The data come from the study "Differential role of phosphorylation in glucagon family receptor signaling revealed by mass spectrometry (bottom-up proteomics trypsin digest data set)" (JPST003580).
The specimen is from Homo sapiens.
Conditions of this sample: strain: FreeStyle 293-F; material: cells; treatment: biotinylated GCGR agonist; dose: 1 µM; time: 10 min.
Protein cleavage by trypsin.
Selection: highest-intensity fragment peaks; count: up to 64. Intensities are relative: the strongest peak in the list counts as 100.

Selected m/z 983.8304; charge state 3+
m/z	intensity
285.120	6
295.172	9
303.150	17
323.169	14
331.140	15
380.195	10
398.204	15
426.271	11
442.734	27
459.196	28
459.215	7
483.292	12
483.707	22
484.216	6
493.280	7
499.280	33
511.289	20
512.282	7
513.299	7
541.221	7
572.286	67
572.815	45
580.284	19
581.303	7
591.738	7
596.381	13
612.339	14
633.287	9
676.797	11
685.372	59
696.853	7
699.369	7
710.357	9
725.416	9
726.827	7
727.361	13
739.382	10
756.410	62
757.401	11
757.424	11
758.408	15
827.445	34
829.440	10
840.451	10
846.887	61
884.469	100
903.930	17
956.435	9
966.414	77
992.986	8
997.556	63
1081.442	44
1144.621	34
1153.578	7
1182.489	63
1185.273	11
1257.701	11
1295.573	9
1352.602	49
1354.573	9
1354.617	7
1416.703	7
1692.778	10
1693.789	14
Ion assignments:
mz,ion
303.150,a2
331.140,b2
398.204,internal PGSVG
426.271,internal QILA
459.196,b3
483.707,y8^2+
511.289,internal PGSVGI
541.221,y9^2+
572.286,b4
580.284,y5
591.738,y10^2+
676.797,y12^2+
685.372,b5
739.382,b6-17
756.410,b6
827.445,b7
846.887,y16^2+
884.469,b8
966.414,y8
997.556,b9
1081.442,y9
1144.621,b10
1182.489,y10
1257.701,b11
1295.573,y11
1352.602,y12
1692.778,y16
1693.789,y16 isotope
Leading candidate: [Carbamidomethyl]-C[Carbamidomethyl]LQILAAGLFLPGSVGITDPC[Carbamidomethyl]ESGNFR - fair